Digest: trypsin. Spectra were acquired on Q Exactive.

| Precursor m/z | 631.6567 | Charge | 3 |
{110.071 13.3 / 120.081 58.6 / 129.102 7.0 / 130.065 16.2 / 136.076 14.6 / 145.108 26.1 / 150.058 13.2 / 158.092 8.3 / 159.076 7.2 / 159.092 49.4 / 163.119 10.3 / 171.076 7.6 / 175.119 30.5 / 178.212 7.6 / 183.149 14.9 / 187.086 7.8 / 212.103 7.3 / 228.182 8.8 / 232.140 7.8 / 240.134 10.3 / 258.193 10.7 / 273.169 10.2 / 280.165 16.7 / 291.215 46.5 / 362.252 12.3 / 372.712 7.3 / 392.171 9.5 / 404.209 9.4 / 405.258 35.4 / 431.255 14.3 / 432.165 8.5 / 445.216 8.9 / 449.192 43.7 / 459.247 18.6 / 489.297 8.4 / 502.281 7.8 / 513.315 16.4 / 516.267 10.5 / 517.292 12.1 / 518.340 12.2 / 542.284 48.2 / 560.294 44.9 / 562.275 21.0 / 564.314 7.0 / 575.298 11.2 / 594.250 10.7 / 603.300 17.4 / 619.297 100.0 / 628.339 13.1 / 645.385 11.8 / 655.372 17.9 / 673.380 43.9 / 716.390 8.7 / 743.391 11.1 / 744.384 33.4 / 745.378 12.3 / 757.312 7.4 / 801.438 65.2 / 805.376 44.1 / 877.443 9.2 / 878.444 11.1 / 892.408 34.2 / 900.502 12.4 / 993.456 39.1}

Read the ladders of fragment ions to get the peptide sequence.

Neutral mass 1891.948 Da (precursor m/z 631.6567, 3+).

Stepping through the y ions from the C-terminus, beginning from water plus a proton (19.018):
y1 175.119: +156.101 = R
y2 232.140: +57.021 = G
y3 392.171: +160.031 = C(+57.02)
y4 449.192: +57.021 = G
y5 562.275: +113.083 = L/I
y6 619.297: +57.022 = G
y7 805.376: +186.079 = W
y8 892.408: +87.032 = S
y9 993.456: +101.048 = T
From the final y ion to the full peptide (MH+): 899.50 = a gap (residues unknown)

With a proton (1.007) as the starting point, the b ladder from the N-terminus reads:
b ion 273.169: +272.162 = a gap (could be Q, or A + G, after taking off the terminal +144.10, in either order)
b ion 459.247: +186.078 = W
b ion 560.294: +101.047 = T
b ion 673.380: +113.086 = L/I
b ion 801.438: +128.058 = a gap (could be Q, or A + G, in either order)
b ion 900.502: +99.064 = V

Putting the steps together: <272.162>WTL<128.058>VTSWGLGC(cam)GR. This is not a full sequence. Any L could be I.

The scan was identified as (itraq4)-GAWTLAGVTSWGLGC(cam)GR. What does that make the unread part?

The gap of 272.162 is (itraq4)-GA, calculated 272.161.
The gap of 128.058 is AG, calculated 128.059.
Total: 1891.948 Da calculated, 1891.948 Da from the precursor.

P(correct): 99%
Explained peaks: 175.119 -> y1 +R, 232.140 -> y2 +G, 392.171 -> y3 +C(cam), 449.192 -> y4 +G, 562.275 -> y5 +L, 619.297 -> y6 +G, 805.376 -> y7 +W, 892.408 -> y8 +S, 993.456 -> y9 +T, 273.169 -> b2 +(itraq4)-GA, 459.247 -> b3 +W, 560.294 -> b4 +T, 673.380 -> b5 +L, 801.438 -> b7 +AG, 900.502 -> b8 +V, 158.092 -> y1-NH3, 432.165 -> y4-NH3, 542.284 -> b4-H2O, 655.372 -> b5-H2O, 431.255 -> a3, 645.385 -> a5, 159.092 -> imm W, 145.108 -> cleaved tag